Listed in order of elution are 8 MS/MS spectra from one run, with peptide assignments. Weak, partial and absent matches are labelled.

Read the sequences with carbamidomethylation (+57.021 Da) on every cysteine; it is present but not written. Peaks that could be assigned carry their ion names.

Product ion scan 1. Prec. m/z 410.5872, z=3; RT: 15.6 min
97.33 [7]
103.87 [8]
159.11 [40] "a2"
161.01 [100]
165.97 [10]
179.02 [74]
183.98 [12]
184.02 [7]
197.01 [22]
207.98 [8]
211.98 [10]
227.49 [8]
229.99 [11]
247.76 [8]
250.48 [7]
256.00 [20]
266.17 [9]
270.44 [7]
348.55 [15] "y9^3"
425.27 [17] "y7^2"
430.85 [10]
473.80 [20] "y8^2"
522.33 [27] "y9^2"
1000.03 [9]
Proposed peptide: SVPPHAKKPIR
ID confidence: 40%
Alternatives: SVPPHAKKPLR (40%); none of these (20%)
Mass alone cannot separate the I and L versions.

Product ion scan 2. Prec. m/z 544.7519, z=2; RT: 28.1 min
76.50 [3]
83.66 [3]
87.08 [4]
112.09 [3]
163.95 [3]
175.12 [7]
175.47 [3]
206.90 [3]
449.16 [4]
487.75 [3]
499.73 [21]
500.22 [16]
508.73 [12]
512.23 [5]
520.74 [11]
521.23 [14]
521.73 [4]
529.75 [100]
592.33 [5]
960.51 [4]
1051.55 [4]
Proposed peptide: unidentified

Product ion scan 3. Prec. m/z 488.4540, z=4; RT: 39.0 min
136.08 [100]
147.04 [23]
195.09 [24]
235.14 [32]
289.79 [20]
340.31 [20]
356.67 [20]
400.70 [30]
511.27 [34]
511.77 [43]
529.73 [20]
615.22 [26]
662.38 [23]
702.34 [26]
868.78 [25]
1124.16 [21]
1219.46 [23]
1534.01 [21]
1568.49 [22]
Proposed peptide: unassigned

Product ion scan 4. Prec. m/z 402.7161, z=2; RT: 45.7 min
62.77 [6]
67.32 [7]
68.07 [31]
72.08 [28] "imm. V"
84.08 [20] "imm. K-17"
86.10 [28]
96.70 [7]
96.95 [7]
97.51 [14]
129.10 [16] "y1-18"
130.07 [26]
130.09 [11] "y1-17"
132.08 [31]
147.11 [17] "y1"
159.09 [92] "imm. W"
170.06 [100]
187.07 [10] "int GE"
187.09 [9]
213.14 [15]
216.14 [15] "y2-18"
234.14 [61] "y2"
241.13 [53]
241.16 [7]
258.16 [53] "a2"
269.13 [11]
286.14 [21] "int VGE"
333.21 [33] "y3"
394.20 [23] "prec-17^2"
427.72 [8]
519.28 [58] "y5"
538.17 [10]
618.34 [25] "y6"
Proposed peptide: WVGEVSK
ID confidence: 95%
Formula: C37H57N9O11
Mass error: -0.1 ppm
Stretches of unproven order: G3-E4

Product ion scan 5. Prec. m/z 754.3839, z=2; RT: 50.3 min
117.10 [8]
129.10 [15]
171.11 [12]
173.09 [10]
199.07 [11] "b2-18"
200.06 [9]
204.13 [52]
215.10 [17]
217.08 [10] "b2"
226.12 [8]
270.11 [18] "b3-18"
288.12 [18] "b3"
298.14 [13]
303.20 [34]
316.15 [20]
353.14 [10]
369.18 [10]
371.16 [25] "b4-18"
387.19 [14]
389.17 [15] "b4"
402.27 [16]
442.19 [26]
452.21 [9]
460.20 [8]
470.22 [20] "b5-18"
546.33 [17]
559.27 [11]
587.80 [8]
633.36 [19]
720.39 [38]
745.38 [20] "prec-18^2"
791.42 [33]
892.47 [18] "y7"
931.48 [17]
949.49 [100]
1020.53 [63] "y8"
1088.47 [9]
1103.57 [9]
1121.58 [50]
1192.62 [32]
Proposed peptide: ESATVQLQTPFMR
ID confidence: 90%
Formula: C65H106N18O21S
Mass error: +2.1 ppm
Source protein: Putative myosin heavy chain (C3747_9g156, A0A2V2XFY9)
Taxon: Trypanosoma cruzi
Stretches of unproven order: E1-S2, L7-R13

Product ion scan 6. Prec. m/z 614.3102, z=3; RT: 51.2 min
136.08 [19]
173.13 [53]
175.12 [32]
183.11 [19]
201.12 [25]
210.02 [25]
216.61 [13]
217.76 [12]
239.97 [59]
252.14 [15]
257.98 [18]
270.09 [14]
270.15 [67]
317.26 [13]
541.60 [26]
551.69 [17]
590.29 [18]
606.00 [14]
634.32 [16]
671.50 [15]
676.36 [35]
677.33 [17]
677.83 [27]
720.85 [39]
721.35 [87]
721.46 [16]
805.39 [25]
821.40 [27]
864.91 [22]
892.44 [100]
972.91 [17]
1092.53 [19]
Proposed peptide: unidentified

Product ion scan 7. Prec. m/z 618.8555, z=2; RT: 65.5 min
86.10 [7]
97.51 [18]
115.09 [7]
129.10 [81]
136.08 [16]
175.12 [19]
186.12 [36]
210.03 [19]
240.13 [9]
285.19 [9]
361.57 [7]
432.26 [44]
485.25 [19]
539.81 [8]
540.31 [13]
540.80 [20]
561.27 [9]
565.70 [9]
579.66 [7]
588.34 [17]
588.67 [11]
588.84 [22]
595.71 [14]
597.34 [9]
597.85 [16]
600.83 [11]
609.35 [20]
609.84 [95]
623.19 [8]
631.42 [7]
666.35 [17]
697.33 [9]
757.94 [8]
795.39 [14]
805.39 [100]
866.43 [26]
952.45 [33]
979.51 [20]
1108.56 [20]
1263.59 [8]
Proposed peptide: unidentified

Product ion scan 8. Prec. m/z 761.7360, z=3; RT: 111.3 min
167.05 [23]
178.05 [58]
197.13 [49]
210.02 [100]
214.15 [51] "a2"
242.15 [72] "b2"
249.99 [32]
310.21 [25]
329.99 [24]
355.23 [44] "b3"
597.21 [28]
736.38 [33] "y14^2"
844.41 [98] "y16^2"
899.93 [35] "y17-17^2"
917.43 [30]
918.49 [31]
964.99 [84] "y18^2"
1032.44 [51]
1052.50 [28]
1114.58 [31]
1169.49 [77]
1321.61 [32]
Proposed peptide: QLILQSEGEAQAEVNRAEGLK
ID confidence: 60%
Alternatives: none of these (40%)

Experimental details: Organisms in this study: Leishmania tarentolae and Trypanosoma cruzi cruzi. Proteins precipitated in cold ammonium acetate/methanol, digested with trypsin, analysed by nanoLC-MS/MS on a Q Exactive Plus with EASY-nanoLC 1000, label-free. Proteins were proteolysed with trypsin.